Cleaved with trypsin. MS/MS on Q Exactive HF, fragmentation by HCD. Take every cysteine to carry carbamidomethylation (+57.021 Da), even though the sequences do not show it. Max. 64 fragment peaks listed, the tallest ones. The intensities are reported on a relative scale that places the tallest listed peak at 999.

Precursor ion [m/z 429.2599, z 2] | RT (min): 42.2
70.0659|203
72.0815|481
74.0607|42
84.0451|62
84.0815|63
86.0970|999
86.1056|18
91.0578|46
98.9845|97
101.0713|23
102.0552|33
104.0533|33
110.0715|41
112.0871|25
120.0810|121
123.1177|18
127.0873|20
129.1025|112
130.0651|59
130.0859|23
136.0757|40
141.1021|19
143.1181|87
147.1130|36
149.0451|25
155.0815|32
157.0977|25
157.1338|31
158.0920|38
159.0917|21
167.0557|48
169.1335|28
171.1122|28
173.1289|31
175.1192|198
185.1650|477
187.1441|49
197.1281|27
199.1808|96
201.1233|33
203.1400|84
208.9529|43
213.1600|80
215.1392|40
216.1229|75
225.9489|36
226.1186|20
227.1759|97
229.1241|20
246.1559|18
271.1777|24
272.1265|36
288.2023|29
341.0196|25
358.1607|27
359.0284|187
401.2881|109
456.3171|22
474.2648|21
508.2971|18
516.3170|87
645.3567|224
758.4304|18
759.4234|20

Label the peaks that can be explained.
175.1192  y(1)+ +R
288.2023  y(2)+ +L
401.2881  y(3)+ +L
516.3170  y(4)+ +D
645.3567  y(5)+ +E
213.1600  b(2)+ +VI
158.0920  y(1)-NH3+
271.1777  y(2)-NH3+
185.1650  a(2)+
199.1808  LL-CO internal
227.1759  LL internal
358.1607  IED internal
72.0815  immonium V
84.0451  immonium E-H2O
86.0970  immonium L/I
102.0552  immonium E
112.0871  immonium R-NH3

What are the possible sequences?
VIEDLLR
Confidence: near certain